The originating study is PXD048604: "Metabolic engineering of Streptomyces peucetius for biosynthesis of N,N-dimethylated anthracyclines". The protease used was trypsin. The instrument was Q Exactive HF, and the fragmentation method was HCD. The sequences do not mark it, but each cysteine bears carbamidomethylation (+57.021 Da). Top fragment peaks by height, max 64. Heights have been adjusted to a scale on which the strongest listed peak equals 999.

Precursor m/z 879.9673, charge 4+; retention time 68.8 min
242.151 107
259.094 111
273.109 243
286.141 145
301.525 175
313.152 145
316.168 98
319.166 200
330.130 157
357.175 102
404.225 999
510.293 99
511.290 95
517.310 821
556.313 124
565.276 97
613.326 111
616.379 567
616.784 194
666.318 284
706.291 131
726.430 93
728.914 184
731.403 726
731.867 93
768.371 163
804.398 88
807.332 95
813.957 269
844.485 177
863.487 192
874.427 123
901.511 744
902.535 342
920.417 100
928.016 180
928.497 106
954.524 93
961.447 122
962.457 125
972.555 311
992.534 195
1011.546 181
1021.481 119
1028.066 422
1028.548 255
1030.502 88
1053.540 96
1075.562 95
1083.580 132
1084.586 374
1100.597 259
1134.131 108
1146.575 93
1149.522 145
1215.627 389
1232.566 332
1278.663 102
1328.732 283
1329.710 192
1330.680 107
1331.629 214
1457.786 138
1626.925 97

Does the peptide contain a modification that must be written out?
Yes, it is modified: oxidation on M6.

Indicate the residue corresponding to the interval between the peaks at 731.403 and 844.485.
The spacing comes out at 113.082. That corresponds to leucine or isoleucine (L/I), residue mass 113.084.

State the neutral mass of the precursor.
Take the m/z, subtract 1.00728, multiply what remains by 4, and you get 3515.840 Da.

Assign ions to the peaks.
242.151,internal AGL
259.094,internal EE
286.141,internal LGD
316.168,b3
330.130,internal AEE
357.175,internal LDQ
404.225,y4
517.310,y5
616.379,y6
706.291,b7
728.914,y14++
731.403,y7
807.332,b8
813.957,y16++
844.485,y8
863.487,y17++
901.511,y9
920.417,b9
928.016,y18++
954.524,y10-H2O
972.555,y10
992.534,y19++
1021.481,b10
1028.066,y20++
1083.580,y11-NH3
1084.586,y21++
1100.597,y11
1134.131,y22++
1149.522,b12
1215.627,y12
1232.566,b13-H2O
1328.732,y13
1331.629,b14-H2O
1626.925,y16

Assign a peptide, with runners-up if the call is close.
#1 AMLGDM[+15.9949]ATLTGATVIAEEVGLKLDQAGLDVLGTAR - 0.90
#2 AM[+15.9949]LGDMATLTGATVIAEEVGLKLDQAGLDVLGTAR - 0.05

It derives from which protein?
Chaperonin GroEL (groL, A0ABY6IDB0), residues 287 to 321.

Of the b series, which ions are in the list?
b3, b7, b8, b9, b10 and b12.

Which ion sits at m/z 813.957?
The signal at m/z 813.957 corresponds to y16++, namely the last 16 residues (GLKLDQAGLDVLGTAR), charge 2+.